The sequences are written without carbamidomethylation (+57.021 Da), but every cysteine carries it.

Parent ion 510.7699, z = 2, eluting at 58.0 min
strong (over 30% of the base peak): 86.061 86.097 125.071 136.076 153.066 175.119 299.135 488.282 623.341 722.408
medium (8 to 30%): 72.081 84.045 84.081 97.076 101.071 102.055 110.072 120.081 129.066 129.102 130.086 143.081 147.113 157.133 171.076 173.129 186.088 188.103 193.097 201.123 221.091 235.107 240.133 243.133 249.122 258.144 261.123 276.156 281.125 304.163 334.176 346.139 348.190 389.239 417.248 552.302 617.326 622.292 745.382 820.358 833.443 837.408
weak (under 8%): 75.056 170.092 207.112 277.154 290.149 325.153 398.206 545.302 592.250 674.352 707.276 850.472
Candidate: (ac)-AGQVAYLEK, 80%
Annotated peaks: 147.113 = y1; 276.156 = y2; 389.239 = y3; 552.302 = y4; 623.341 = y5; 722.408 = y6; 850.472 = y7; 171.076 = b2; 299.135 = b3; 398.206 = b4; 745.382 = b7; 129.102 = y1-H2O; 130.086 = y1-NH3; 258.144 = y2-H2O; 833.443 = y7-NH3; 153.066 = b2-H2O; 281.125 = b3-H2O; 86.061 = a1; 143.081 = a2; 186.088 = int. GQ; 207.112 = int. AY-CO; 235.107 = int. AY; 243.133 = int. LE; 277.154 = int. YL; 334.176 = int. VAY; 348.190 = int. AYL; 72.081 = imm. V; 84.045 = imm. E-H2O; 84.081 = imm. K-NH3; 86.097 = imm. L/I; 101.071 = imm. Q; 102.055 = imm. E; 136.076 = imm. Y

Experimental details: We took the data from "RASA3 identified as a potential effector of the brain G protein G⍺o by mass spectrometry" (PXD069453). Source species: Mus musculus. The sample: material: whole brain lysate immunoprecipitate; treatment: control IgG IP; extract: gel plug in-gel tryptic digest. The sample was digested using trypsin. Data acquired on Q Exactive Plus.